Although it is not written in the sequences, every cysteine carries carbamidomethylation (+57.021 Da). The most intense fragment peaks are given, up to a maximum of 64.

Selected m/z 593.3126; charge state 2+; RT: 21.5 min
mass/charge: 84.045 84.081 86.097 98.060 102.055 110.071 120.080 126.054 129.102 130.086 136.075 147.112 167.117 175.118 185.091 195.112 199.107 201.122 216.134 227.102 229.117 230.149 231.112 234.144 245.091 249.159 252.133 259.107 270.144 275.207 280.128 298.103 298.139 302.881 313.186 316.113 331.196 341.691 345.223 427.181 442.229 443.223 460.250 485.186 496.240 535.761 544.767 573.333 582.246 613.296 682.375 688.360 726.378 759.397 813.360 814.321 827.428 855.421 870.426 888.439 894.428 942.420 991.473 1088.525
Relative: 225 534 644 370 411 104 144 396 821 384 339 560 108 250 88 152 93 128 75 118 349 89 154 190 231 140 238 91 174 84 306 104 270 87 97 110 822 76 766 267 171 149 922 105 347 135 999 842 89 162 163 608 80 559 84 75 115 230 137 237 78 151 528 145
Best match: not identified
Observed mass: 1184.611 Da

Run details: The sample was sourced from Mus musculus. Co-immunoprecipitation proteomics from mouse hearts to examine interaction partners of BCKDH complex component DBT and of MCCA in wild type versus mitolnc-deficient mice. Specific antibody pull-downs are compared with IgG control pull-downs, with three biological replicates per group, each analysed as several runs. Digestion of the proteins employed trypsin. The instrument in this experiment was Q Exactive; ions were fragmented by HCD.